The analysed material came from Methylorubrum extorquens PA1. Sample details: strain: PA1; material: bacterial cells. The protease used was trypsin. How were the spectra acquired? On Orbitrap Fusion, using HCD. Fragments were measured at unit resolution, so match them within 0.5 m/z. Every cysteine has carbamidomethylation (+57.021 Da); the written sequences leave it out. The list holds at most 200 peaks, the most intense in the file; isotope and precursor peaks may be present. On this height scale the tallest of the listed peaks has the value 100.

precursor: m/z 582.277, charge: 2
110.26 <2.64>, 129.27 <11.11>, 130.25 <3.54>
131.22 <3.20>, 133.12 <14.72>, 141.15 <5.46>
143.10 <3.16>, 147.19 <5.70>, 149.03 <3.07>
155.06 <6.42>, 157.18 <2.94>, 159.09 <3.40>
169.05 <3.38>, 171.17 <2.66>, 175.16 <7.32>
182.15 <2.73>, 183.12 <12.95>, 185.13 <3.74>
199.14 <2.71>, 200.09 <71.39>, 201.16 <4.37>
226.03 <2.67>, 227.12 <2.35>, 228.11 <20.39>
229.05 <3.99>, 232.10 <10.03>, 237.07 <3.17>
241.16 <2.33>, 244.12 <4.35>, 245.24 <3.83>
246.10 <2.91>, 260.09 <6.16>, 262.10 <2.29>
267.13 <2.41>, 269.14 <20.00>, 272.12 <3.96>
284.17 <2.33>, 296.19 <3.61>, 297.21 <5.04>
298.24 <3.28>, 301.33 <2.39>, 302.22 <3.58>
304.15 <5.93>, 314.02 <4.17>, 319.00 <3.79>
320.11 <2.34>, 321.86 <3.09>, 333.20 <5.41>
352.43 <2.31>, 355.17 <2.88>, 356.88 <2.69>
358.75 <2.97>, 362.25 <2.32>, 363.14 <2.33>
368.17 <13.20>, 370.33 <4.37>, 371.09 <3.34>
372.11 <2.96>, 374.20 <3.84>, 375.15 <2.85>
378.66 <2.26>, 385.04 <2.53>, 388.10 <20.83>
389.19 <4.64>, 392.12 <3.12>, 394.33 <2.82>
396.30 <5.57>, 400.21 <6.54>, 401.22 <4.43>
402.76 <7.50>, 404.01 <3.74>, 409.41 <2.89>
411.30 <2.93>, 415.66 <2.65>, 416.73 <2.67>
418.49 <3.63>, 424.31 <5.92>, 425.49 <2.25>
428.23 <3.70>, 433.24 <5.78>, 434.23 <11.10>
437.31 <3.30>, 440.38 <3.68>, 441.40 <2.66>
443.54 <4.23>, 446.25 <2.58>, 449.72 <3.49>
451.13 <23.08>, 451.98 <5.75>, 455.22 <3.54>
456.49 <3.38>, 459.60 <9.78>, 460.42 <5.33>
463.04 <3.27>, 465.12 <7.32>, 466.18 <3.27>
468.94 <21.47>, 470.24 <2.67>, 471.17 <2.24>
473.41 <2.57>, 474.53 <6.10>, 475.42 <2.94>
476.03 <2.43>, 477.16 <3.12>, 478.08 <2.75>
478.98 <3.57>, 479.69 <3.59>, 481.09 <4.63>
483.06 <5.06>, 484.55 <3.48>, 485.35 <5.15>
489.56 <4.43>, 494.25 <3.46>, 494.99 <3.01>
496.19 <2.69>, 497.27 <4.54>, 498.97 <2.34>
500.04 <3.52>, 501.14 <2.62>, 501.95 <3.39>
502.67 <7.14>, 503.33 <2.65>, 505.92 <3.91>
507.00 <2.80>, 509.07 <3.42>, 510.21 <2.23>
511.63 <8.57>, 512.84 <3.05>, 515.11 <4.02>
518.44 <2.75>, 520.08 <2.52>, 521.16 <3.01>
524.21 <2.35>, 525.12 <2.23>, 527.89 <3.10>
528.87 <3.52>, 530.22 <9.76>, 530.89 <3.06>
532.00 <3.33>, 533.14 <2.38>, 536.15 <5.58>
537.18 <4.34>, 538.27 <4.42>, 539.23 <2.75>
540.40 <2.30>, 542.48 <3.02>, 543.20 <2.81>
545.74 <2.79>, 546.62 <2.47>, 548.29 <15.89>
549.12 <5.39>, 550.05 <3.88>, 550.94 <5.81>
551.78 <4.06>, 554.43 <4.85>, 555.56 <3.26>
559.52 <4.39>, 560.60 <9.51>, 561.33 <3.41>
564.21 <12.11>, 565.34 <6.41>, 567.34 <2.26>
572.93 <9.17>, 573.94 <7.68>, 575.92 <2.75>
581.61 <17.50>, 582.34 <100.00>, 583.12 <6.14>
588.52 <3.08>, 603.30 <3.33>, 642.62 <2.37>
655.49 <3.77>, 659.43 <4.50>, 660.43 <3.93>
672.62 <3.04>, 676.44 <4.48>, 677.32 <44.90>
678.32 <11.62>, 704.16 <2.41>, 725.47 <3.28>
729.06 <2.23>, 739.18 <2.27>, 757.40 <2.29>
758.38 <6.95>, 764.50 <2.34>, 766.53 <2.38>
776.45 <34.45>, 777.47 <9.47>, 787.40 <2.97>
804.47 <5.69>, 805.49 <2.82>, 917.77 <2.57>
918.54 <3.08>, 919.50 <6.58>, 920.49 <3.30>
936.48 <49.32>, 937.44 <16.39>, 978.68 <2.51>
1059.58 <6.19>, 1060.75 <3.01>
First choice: NLCVENTGTR
Estimated confidence: 0.99
Alternatives: none in contention
Elemental formula: C45H78N16O18S
Intensity explained: 30%
Cleavages seen: 7 of 9
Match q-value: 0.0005
Protein match: Uncharacterized protein (KEC54_00595, A0AAX3WHD4)
Organism: Methylorubrum extorquens
Precursor neutral mass: 1162.539 Da
Residues the ladder does not order: N1-L2, G8-T9
Explained peaks:
m/z 200.09: a2
m/z 936.48: y8
m/z 677.32: y6
m/z 776.45: y7
m/z 468.94: y8++
m/z 388.10: b3
m/z 228.11: b2
m/z 937.44: y8 M+1
m/z 548.29: y5
m/z 678.32: y6 M+1
m/z 434.23: y4
m/z 530.22: y5-H2O
m/z 777.47: y7 M+1
m/z 175.16: y1
m/z 758.38: y7-H2O
m/z 333.20: y3
m/z 549.12: y5 M+1
m/z 389.19: b3 M+1
m/z 470.24: b4-NH3